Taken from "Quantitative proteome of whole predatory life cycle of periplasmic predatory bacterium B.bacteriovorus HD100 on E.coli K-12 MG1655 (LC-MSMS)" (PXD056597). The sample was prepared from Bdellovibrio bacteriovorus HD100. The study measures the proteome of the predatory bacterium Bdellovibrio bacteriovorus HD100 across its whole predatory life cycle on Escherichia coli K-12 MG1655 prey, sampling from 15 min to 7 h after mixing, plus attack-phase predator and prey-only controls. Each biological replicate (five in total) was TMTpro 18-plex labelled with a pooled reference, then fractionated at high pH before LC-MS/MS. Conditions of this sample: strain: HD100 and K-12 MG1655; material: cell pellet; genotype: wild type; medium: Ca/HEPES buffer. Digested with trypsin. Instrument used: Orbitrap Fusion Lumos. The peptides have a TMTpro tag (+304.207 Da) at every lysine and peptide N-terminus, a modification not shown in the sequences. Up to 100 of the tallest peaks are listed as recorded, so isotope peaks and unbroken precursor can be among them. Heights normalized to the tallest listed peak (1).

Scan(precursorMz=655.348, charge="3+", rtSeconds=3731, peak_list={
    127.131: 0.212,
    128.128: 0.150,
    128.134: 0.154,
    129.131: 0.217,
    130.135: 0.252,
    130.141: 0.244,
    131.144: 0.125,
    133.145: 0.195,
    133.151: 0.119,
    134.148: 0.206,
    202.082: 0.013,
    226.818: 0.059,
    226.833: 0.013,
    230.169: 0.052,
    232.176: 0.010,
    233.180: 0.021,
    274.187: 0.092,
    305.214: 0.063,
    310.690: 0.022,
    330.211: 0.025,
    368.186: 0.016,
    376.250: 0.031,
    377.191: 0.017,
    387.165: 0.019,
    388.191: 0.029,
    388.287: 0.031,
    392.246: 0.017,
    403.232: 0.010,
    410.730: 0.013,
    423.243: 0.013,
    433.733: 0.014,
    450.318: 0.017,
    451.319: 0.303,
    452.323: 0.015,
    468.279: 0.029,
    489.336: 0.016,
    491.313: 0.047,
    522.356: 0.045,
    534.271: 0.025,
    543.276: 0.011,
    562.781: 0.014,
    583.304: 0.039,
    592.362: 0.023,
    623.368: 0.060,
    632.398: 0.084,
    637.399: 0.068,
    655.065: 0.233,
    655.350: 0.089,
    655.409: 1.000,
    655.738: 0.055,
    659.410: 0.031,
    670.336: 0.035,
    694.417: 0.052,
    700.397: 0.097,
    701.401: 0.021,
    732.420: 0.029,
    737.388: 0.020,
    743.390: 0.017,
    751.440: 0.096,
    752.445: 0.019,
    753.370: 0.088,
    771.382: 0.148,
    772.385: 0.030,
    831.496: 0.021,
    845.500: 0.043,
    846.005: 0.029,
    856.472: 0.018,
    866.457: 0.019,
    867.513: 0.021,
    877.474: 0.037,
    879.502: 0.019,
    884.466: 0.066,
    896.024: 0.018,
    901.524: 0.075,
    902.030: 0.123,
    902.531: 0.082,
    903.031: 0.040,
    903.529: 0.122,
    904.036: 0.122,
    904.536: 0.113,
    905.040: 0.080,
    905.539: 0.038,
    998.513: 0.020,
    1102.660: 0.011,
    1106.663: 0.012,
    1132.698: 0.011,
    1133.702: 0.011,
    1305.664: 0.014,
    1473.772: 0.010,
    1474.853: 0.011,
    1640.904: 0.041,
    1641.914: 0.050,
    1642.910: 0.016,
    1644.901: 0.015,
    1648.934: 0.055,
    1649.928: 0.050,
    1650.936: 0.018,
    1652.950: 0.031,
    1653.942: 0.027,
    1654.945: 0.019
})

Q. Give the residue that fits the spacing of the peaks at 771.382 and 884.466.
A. The step is 113.084; leucine or isoleucine (L/I) has residue mass 113.084 and matches it.

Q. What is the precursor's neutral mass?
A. (m/z − 1.00728) × 3 = 1963.022 Da.

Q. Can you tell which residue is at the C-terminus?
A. Lysine, written K.

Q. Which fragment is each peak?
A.
ion	m/z
reporter ion	127.131
reporter ion	128.128
reporter ion	128.134
reporter ion	129.131
reporter ion	130.135
reporter ion	130.141
reporter ion	131.144
reporter ion	133.145
reporter ion	133.151
reporter ion	134.148
tag ion	305.214
y2-NH3 2+	310.690
y5-NH3 2+	403.232
y1	451.319
y1 isotope	452.323
b1	468.279
b2	583.304
y2	637.399
prec 3+	655.350
b3	670.336
y3	694.417
a4	743.390
y4	751.440
y4 isotope	752.445
b4-H2O	753.370
b4	771.382
b4 isotope	772.385
a5	856.472
b5-H2O	866.457
y6	879.502
b5	884.466
b6	998.513

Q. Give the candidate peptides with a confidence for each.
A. YDSTLNSGAGGWK
Probability: 0.99
Likely also present: ALENVKPSIEVR (3+, m/z 655.07): y2 274.187, b2 489.336, y6 700.397, b4 732.420, y7 1132.698, y10 1474.853